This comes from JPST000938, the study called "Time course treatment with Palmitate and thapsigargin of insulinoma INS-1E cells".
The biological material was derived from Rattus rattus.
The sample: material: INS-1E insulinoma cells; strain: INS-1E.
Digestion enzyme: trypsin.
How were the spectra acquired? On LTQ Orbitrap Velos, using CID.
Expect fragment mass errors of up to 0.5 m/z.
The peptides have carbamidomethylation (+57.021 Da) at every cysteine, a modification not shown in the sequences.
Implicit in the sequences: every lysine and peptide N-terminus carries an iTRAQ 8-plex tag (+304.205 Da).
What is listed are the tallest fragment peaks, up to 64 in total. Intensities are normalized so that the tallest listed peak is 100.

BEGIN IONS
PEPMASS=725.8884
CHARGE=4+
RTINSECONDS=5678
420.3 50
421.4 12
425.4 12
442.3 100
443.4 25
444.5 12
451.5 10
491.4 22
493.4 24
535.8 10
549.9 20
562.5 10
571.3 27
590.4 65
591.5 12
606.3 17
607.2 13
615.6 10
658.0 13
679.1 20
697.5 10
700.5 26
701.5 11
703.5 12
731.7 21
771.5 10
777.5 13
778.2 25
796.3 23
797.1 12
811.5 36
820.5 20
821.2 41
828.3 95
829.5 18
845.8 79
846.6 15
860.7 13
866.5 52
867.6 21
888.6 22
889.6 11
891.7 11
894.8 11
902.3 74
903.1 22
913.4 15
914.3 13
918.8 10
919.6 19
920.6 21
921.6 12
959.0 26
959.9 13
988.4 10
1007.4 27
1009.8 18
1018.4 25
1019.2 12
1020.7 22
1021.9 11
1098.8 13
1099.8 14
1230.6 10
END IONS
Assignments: none made
Top candidate: no reliable match